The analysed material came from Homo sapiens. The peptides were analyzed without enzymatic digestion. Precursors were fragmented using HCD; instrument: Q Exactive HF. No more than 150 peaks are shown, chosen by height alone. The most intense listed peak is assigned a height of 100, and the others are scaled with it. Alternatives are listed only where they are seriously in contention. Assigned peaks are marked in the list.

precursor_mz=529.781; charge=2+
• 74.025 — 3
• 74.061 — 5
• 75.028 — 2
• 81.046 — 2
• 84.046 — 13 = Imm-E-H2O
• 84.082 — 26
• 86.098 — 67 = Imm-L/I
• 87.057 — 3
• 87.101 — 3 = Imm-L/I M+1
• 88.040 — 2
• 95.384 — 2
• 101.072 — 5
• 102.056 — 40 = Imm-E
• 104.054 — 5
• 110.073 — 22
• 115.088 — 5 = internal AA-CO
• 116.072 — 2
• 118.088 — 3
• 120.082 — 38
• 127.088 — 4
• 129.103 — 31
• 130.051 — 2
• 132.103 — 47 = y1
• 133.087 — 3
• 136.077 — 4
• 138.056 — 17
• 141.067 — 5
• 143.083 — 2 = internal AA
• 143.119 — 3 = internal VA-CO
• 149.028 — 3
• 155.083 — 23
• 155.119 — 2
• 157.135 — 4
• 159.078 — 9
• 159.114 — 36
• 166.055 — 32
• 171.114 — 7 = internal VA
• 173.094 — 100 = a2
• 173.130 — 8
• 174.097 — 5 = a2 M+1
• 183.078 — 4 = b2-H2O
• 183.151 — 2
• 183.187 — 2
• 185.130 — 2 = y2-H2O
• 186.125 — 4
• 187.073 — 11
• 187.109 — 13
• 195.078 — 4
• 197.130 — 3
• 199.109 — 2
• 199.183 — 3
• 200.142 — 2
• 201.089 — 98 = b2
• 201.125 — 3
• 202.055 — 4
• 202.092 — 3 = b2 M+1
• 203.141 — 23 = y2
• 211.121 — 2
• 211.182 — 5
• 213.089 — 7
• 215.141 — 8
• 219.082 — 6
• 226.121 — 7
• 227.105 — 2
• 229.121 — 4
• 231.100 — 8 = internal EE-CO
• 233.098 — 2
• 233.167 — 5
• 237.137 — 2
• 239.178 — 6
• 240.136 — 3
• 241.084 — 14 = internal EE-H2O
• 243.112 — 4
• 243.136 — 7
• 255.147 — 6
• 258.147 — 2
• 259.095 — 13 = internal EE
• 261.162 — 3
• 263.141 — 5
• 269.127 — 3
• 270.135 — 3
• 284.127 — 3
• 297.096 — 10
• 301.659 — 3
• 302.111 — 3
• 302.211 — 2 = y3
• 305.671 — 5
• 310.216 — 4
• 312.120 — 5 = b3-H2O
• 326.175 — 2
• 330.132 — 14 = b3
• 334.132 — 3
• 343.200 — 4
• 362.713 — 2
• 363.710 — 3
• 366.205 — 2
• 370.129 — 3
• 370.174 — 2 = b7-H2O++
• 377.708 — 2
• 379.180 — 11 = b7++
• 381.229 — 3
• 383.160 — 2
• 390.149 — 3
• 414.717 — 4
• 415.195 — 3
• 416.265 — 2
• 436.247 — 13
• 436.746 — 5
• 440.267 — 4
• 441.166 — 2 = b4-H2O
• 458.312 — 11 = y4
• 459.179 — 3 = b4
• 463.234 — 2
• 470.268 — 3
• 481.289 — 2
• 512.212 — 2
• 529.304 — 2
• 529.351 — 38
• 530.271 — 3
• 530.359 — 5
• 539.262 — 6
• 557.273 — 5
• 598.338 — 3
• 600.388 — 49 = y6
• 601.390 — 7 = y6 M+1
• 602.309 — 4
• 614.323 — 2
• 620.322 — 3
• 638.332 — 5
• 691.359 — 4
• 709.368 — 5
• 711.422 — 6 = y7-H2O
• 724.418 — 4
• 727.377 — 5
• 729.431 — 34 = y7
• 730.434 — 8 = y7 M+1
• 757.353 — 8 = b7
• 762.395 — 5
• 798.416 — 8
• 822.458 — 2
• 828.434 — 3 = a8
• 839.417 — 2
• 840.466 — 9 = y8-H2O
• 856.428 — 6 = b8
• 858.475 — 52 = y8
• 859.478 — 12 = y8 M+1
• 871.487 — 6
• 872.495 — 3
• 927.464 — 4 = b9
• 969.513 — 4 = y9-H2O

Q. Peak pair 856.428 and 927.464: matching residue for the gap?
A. Delta = 71.036; match: alanine (A) (residue mass 71.037).

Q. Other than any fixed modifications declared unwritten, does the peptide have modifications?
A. Nope.

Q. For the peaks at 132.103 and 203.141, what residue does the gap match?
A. The two peaks differ by 71.038; this matches alanine (A), residue mass 71.037.

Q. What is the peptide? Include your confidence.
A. AEEEAARVAL
Conf.: high

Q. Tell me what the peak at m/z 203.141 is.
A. That peak, m/z 203.141, is y2: the last 2 residues (AL), charge 1+.

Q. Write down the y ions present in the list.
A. y1, y2, y3, y4, y6, y7 and y8.

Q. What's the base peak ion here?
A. m/z 173.094 corresponds to a2, i.e. the first 2 residues (AE), charge 1+, minus CO.

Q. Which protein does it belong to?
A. Large ribosomal subunit protein mL44 (MRPL44, Q9H9J2), residues 292 to 301.